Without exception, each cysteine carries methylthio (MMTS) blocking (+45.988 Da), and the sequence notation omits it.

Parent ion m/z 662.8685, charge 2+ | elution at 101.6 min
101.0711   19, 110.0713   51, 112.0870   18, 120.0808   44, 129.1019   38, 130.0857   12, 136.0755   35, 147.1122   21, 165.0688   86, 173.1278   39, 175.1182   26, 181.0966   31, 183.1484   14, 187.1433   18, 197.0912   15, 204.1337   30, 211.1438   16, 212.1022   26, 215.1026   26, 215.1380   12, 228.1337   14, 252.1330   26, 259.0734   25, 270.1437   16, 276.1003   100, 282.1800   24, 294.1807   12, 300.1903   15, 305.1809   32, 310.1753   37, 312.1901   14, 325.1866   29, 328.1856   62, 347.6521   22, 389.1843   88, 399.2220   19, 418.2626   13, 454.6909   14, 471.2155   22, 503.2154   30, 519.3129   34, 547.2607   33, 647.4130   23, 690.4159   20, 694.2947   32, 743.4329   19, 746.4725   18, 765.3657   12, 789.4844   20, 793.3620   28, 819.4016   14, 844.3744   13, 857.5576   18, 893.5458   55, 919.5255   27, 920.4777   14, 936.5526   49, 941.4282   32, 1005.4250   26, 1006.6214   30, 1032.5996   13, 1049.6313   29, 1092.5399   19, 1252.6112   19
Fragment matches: 147.1122 -> y1 +K, 204.1337 -> y2 +G, 305.1809 -> y3 +T, 418.2626 -> y4 +L, 519.3129 -> y5 +T, 690.4159 -> y6 +K[+43.0058], 789.4844 -> y7 +V, 936.5526 -> y8 +F, 1049.6313 -> y9 +I, 276.1003 -> b2 +M[+15.9949]Q, 389.1843 -> b3 +I, 129.1019 -> y1-H2O, 130.0857 -> y1-NH3, 919.5255 -> y8-NH3, 1032.5996 -> y9-NH3, 212.1022 -> b2-CH4SO, 259.0734 -> b2-NH3, 325.1866 -> b3-CH4SO, 101.0711 -> imm Q, 120.0808 -> imm F
Best candidate: M[+15.9949]QIFVK[+43.0058]TLTGK [high, 90%]
Mods: oxidation on M1 and carbamylation on K6
Chemical formula: C59H101N15O17S
Error: +0.3 ppm
Intensity explained: 37%
Observed mass: 1323.722 Da
Residues the ladder does not order: M1-Q2

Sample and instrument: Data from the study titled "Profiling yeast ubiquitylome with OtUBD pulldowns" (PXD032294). Source species: Saccharomyces cerevisiae. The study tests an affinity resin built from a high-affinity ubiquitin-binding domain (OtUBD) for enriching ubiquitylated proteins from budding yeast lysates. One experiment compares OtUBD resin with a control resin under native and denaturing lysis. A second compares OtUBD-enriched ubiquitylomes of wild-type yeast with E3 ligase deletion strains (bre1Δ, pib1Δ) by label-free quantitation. Experimental condition: material: whole cell lysate, affinity pulldown eluate; medium: YPD; time: mid-exponential phase. The digestion used trypsin. The peptides were measured on Q Exactive.